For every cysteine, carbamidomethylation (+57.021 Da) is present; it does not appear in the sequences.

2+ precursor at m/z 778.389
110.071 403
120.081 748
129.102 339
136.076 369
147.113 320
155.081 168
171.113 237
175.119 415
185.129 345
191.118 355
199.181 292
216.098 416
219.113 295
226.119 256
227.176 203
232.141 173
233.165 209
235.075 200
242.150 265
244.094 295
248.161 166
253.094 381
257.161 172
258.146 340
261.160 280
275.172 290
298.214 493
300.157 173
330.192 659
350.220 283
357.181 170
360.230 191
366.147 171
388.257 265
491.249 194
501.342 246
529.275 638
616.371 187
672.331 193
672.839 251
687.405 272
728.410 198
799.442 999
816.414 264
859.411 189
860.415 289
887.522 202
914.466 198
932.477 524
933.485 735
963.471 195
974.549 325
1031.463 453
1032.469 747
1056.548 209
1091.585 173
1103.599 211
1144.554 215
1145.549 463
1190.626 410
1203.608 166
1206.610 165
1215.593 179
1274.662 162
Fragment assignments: 120.08 imm(F) | 1190.63 y11 | 191.12 a2 | 258.15 y2-NH3 | 129.10 y1-H2O | 974.55 y9 | 147.11 y1 | 219.11 b2 | 275.17 y2 | 687.41 y6 | 388.26 y3 | 501.34 y4 | 1103.60 y10 | 887.52 y8 | 616.37 y5 | 300.16 LAD internal | 257.16 y2-H2O | 366.15 b3
Best candidate: FAM[Oxidation]SESSLADLLQK
ID confidence: very strong, 99%
Could also be: none
Modified residues: oxidation on M3; Calculated monoisotopic mass: 1554.7600 Da; Matched intensity: 27%; Cleavages seen: 11 of 13; Neutral mass: 1554.763 Da; Stretches of unproven order: F1-A2, S7-L8

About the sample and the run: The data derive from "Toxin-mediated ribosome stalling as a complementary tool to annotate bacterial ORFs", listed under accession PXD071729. Organism of origin: Mycobacterium tuberculosis H37Rv. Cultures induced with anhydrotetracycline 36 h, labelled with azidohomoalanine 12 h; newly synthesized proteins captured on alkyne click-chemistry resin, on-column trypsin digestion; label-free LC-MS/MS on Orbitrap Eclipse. Digestion of the proteins employed trypsin. Measurements were performed with Orbitrap Eclipse as the instrument.